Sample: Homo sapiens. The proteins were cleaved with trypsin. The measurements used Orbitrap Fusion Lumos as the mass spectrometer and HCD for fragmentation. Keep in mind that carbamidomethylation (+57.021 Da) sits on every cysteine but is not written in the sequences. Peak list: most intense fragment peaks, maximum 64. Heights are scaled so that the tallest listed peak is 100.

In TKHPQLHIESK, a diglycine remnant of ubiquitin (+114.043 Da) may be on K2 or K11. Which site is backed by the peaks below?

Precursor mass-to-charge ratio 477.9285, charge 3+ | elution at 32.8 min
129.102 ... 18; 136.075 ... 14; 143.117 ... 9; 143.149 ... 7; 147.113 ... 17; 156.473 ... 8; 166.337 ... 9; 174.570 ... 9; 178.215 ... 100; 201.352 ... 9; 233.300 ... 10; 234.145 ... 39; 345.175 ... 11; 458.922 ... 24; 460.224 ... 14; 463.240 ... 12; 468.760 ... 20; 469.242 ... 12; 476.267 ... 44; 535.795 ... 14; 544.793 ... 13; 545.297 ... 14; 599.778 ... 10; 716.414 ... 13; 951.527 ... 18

TK[+114.0429]HPQLHIESK, with K2 as the site. y2 at 234.145, y4 at 476.267 and y8 at 951.527 can be explained by K2 but not by K11.

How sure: 0.99
Peak labels: 147.113 is y1, 234.145 is y2, 476.267 is y4, 951.527 is y8, 544.793 is y9 2+, 129.102 is y1-H2O, 345.175 is y3-H2O, 535.795 is y9-H2O 2+, 463.240 is b3-H2O, 545.297 is y9 2+ M+1